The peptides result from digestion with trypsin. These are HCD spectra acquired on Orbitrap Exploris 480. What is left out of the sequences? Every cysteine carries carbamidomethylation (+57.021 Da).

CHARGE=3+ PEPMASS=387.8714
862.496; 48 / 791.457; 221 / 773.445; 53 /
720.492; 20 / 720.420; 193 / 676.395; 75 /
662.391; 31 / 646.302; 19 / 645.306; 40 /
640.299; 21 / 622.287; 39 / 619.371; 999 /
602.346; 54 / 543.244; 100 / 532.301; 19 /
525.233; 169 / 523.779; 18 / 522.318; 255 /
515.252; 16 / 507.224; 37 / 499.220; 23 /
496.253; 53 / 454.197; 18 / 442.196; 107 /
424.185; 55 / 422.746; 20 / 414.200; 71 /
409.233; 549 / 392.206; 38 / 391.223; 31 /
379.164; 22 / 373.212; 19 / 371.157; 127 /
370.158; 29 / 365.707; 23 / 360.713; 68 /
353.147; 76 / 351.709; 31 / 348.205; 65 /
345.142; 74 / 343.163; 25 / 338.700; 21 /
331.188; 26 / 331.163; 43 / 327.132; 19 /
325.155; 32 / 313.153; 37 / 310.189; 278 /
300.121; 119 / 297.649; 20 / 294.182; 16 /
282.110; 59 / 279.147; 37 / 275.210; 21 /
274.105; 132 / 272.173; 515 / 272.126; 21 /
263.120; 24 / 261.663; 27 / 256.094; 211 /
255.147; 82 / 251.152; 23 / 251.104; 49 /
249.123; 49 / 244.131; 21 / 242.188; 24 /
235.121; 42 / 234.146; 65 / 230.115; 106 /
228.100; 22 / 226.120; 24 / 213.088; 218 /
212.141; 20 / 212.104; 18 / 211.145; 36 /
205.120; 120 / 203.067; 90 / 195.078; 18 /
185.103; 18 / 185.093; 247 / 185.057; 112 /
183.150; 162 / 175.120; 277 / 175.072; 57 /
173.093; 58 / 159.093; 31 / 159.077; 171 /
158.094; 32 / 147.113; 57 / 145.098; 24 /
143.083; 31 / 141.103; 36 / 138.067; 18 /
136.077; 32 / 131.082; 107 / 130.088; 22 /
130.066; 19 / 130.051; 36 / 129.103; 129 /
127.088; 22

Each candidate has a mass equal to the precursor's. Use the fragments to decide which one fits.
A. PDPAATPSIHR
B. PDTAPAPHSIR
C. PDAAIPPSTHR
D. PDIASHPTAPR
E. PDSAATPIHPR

E, i.e. PDSAATPIHPR. A count of matched b and y ions gives 3 for A, 2 for B, 2 for C, 3 for D and 18 for E.

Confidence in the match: 0.99
Peak assignments: 131.082 (int. SA-CO); 143.083 (int. AA); 145.098 (int. AT-CO); 158.094 (y1-NH3+); 159.077 (int. SA); 173.093 (int. AT); 175.072 (int. DS-CO); 175.120 (y1+); 183.150 (int. PI-CO); 185.057 (int. DS-H2O); 185.093 (a2+); 195.078 (b2-H2O+); 203.067 (int. DS); 205.120 (y3++); 211.145 (int. PI); 212.104 (int. SAA-H2O); 213.088 (b2+); 226.120 (int. AAT-H2O); 230.115 (int. SAA); 235.121 (int. HP); 244.131 (int. AAT); 251.152 (int. IH); 255.147 (y2-NH3+); 256.094 (int. DSA-H2O); 261.663 (y4++); 272.126 (a3+); 272.173 (y2+); 274.105 (int. DSA); 282.110 (b3-H2O+); 300.121 (b3+); 310.189 (y5++); 331.163 (int. SAAT); 343.163 (a4+); 345.142 (int. DSAA); 348.205 (int. PIH); 351.709 (y6-H2O++); 353.147 (b4-H2O+); 360.713 (y6++); 371.157 (b4+); 391.223 (y3-H2O+); 392.206 (y3-NH3+); 409.233 (y3+); 414.200 (a5+); 422.746 (y8-H2O++); 424.185 (b5-H2O+); 442.196 (b5+); 515.252 (a6+); 522.318 (y4+); 523.779 (y10-H2O++); 525.233 (b6-H2O+); 543.244 (b6+); 602.346 (y5-NH3+); 619.371 (y5+); 622.287 (b7-H2O+); 640.299 (b7+); 720.420 (y6+); 773.445 (y7-H2O+); 791.457 (y7+); 862.496 (y8+)